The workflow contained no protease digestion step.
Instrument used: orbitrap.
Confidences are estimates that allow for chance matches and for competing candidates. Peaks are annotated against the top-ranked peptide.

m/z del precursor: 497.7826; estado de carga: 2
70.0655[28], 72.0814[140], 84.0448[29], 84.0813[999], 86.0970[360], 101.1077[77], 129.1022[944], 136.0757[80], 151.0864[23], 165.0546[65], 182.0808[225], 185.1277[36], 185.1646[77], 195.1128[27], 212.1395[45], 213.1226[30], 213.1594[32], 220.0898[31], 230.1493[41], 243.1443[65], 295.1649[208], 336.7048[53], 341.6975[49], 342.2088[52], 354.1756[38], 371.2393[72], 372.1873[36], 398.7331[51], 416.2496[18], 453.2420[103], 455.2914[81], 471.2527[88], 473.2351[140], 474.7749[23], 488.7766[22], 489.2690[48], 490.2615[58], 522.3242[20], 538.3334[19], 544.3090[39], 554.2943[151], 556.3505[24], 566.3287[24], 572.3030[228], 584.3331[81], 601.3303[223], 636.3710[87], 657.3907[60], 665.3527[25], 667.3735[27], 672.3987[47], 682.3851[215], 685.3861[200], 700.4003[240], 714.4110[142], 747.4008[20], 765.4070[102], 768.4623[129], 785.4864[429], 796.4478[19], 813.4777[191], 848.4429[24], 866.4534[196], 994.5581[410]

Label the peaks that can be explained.
mz,ion
72.0814,immonium V
84.0448,immonium E-H2O
84.0813,immonium K-NH3
86.0970,immonium L/I
101.1077,a1
136.0757,immonium Y
182.0808,y1
212.1395,b2-H2O
213.1226,b2-NH3
230.1493,b2
243.1443,internal GGK
295.1649,y2
341.6975,b7-H2O^2+
372.1873,internal EGGK
398.7331,b8-NH3^2+
473.2351,b5
488.7766,p-H2O^2+
489.2690,p-NH3^2+
522.3242,y4
601.3303,b6
636.3710,y6
672.3987,a7
682.3851,b7-H2O
700.4003,b7
747.4008,y7-H2O
765.4070,y7
785.4864,a8
796.4478,b8-NH3
813.4777,b8
848.4429,y8-H2O
866.4534,y8
994.5581,p

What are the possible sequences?
KTEGGKVLY
Match confidence: secure
Close rivals: none close

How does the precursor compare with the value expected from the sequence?
The m/z should be 497.7820 in theory, so the error is +1.2 ppm.

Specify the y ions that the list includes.
y1, y2, y4, y6, y7 and y8.